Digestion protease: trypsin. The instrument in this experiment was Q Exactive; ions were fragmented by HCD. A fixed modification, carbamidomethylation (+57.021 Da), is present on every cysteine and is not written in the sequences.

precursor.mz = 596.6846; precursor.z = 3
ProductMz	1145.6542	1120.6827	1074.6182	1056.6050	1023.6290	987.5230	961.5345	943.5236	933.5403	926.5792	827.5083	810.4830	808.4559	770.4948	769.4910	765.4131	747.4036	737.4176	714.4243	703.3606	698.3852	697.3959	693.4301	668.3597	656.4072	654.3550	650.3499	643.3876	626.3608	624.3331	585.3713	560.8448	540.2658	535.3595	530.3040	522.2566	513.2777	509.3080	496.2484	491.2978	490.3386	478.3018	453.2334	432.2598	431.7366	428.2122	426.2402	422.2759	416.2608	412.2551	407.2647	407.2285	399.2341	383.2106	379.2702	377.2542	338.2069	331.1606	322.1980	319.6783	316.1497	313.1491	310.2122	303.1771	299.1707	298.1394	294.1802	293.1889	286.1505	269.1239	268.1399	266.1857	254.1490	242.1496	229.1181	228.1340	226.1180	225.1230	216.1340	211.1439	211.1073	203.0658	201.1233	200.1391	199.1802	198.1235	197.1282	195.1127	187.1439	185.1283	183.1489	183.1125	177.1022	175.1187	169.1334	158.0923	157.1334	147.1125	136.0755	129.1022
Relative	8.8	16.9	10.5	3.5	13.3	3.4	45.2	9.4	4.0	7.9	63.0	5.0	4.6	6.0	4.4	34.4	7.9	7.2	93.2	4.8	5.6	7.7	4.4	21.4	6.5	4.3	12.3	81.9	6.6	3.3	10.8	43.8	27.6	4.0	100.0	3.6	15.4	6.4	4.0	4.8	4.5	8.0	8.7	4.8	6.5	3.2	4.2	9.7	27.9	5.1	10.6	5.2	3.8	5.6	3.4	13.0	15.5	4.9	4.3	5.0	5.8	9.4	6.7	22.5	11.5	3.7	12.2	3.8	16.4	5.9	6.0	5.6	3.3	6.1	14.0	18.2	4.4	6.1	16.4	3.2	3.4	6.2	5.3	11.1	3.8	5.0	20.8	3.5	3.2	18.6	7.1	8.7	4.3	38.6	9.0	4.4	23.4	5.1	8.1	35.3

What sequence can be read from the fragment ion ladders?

The precursor has m/z 596.6846 and charge 3+, which gives a neutral mass of 1787.032 Da.

y ladder from the C-terminus, baseline water + proton = 19.018:
y1 175.1187: +156.1009 = R
y2 303.1771: +128.0584 = Q
y3 416.2608: +113.0837 = L/I
y4 530.3040: +114.0432 = N
y5 643.3876: +113.0836 = L/I
y6 714.4243: +71.0367 = A
y7 827.5083: +113.0840 = L/I
y8 926.5792: +99.0709 = V
y9 1023.6290: +97.0498 = P
y10 1120.6827: +97.0537 = P
Final y -> MH+: 667.36 = a stretch of undetermined residues

b ladder from the N-terminus, baseline proton = 1.007:
b(n) 225.1230: +224.1157 = a stretch of undetermined residues
b(n) 338.2069: +113.0839 = L/I
b(n) 453.2334: +115.0265 = D
b(n) 540.2658: +87.0324 = S
b(n) 668.3597: +128.0939 = K
b(n) 765.4131: +97.0534 = P
b(n) 961.5345: +196.1214 = a gap that may be P + V (this step gives no order)
b(n) 1074.6182: +113.0837 = L/I
b(n) 1145.6542: +71.0360 = A

Partial sequence: {224.1157}LDSKPPVLALNLQR. Read L as L or I.

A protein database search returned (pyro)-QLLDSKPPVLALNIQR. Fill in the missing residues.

Gap 224.1157 -> (pyro)-QL (224.116)
Peptide mass: 1787.031 Da (calculated).

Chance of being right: 0.99
Annotated peaks:
m/z 157.1334: internal LA-CO
m/z 158.0923: y(1)-NH3
m/z 175.1187: y(1)
m/z 185.1283: internal LA
m/z 195.1127: internal PP
m/z 197.1282: a(2)
m/z 198.1235: internal SK-H2O
m/z 200.1391: internal LN-CO
m/z 201.1233: internal LD-CO
m/z 203.0658: internal DS
m/z 216.1340: internal SK
m/z 225.1230: b(2)
m/z 228.1340: internal LN
m/z 229.1181: internal LD
m/z 242.1496: internal IQ
m/z 286.1505: y(2)-NH3
m/z 294.1802: internal PPV
m/z 298.1394: internal LDS-H2O
m/z 299.1707: internal ALN
m/z 303.1771: y(2)
m/z 310.2122: a(3)
m/z 313.1491: internal DSK-H2O
m/z 316.1497: internal LDS
m/z 322.1980: y(5)^2
m/z 331.1606: internal DSK
m/z 338.2069: b(3)
m/z 383.2106: b(7)^2
m/z 399.2341: y(3)-NH3
m/z 407.2647: internal PPVL
m/z 412.2551: internal LALN
m/z 416.2608: y(3)
m/z 422.2759: internal KPPV
m/z 428.2122: internal DSKP
m/z 431.7366: b(8)^2
m/z 453.2334: b(4)
m/z 478.3018: internal PPVLA
m/z 513.2777: y(4)-NH3
m/z 522.2566: b(5)-H2O
m/z 530.3040: y(4)
m/z 540.2658: b(5)
m/z 560.8448: y(10)^2
m/z 626.3608: y(5)-NH3
m/z 643.3876: y(5)
m/z 650.3499: b(6)-H2O
m/z 668.3597: b(6)
m/z 697.3959: y(6)-NH3
m/z 714.4243: y(6)
m/z 737.4176: a(7)
m/z 747.4036: b(7)-H2O
m/z 765.4131: b(7)
m/z 810.4830: y(7)-NH3
m/z 827.5083: y(7)
m/z 926.5792: y(8)
m/z 933.5403: a(9)
m/z 943.5236: b(9)-H2O
m/z 961.5345: b(9)
m/z 1023.6290: y(9)
m/z 1056.6050: b(10)-H2O
m/z 1074.6182: b(10)
m/z 1120.6827: y(10)
m/z 1145.6542: b(11)